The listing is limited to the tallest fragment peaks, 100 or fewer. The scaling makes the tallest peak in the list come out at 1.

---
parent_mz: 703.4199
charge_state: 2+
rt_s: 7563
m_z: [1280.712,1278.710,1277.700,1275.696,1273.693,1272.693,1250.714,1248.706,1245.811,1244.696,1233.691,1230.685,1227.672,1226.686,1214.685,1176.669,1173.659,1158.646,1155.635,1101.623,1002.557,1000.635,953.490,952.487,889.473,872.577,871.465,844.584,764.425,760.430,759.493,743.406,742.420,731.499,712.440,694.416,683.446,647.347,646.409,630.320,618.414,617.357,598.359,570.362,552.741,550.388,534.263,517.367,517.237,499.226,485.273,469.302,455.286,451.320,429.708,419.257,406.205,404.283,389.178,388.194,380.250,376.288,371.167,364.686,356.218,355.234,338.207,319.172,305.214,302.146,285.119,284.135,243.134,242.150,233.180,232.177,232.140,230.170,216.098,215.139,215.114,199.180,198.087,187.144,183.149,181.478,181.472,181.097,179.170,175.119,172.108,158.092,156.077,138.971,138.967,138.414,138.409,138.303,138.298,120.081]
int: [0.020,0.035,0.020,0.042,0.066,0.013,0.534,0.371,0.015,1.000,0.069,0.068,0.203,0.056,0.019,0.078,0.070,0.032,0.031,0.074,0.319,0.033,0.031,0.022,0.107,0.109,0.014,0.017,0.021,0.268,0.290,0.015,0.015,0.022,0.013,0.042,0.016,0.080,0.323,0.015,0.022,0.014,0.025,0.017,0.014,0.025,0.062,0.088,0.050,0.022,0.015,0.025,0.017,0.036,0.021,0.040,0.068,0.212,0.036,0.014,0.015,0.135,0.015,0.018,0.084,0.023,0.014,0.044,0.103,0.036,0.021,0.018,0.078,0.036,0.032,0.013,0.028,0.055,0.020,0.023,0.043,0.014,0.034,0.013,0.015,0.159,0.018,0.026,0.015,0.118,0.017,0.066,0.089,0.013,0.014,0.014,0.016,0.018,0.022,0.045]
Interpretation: (tmtpro)-VLELIQSSGR
Certainty: 0.99
Modified residues: a TMTpro tag on the N-terminus
Precursor error: -0.6 ppm
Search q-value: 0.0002
Organism: Mus musculus
Precursor neutral mass: 1404.825 Da
Matched peaks: 158.092 is y1-NH3+; 175.119 is y1+; 215.114 is y2-NH3+; 232.140 is y2+; 302.146 is y3-NH3+; 305.214 is tag ion; 319.172 is y3+; 338.207 is internal-LEL-H2O; 355.234 is internal-LIQ; 356.218 is internal-LEL; 376.288 is a1+; 388.194 is y4-H2O+; 389.178 is y4-NH3+; 404.283 is b1+; 406.205 is y4+; 469.302 is internal-LELI; 517.237 is y5-NH3+; 517.367 is b2+; 534.263 is y5+; 618.414 is a3+; 630.320 is y6-NH3+; 646.409 is b3+; 647.347 is y6+; 694.416 is parent-H2O++; 731.499 is a4+; 742.420 is y7-H2O+; 743.406 is y7-NH3+; 759.493 is b4+; 760.430 is y7+; 844.584 is a5+; 871.465 is y8-H2O+; 872.577 is b5+; 889.473 is y8+; 1000.635 is b6+; 1002.557 is y9+; 1214.685 is b9-NH3+

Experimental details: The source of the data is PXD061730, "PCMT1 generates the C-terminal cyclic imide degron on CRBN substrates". The study's record names Homo sapiens and Mus musculus. Urea lysis, reduction and alkylation, methanol-chloroform precipitation, Lys-C/trypsin digestion, TMTpro 16-plex labelling, high-pH reverse-phase fractionation into 20 pooled fractions, LC-MS/MS on an Orbitrap Eclipse. Conditions of this sample: run type: fraction series; material: hippocampus; tmt channels: wild type and Crbn knockout mice (4 each); fraction: 4. Cleavage enzyme: trypsin. MS2 spectra: HCD, acquired on Orbitrap Eclipse.